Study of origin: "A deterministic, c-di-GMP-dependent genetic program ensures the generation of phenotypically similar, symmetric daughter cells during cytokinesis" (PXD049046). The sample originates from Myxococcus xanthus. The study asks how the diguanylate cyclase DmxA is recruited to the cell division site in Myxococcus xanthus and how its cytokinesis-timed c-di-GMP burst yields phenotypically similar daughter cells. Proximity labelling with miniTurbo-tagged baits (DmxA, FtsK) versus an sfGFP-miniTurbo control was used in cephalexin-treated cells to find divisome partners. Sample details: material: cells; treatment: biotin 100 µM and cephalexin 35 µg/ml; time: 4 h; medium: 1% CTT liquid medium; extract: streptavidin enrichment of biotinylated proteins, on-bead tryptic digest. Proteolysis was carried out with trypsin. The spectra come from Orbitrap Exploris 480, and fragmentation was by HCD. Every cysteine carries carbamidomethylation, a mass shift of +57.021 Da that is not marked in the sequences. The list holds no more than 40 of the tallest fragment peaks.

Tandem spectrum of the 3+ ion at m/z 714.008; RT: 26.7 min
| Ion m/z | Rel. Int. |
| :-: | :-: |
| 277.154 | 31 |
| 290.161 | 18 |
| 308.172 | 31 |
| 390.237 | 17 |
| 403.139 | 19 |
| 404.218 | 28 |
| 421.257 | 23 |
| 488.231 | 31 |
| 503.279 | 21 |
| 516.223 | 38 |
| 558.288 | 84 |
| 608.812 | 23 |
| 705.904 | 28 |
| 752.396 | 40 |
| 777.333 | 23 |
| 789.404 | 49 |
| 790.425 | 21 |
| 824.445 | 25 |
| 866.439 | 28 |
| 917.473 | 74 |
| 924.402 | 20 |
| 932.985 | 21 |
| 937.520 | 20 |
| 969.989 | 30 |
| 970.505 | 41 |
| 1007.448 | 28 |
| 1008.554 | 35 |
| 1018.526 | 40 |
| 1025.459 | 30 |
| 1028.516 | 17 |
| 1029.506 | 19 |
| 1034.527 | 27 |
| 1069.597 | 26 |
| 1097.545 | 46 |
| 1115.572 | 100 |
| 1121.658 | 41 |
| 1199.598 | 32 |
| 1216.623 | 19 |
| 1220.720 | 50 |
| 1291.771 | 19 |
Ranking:
1. AGGCGIGGFFTPTGAGTQVAEGK, probability 0.90
PTMs: only the fixed ones
Molecular formula: C92H142N26O31S
Calculated mass: 2139.0055 Da
Bond coverage: 10 of 22
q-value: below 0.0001
Observed mass: 2139.002 Da
Annotated peaks:
403.139  b5+
404.218  y4+
488.231  a6+
503.279  y5+
516.223  b6+
558.288  y12++
608.812  y13++
777.333  b9+
789.404  y8+
917.473  y10+
924.402  b10+
1007.448  b11-H2O+
1018.526  y11+
1025.459  b11+
1097.545  y12-H2O+
1115.572  y12+
1199.598  y13-NH3+
1216.623  y13+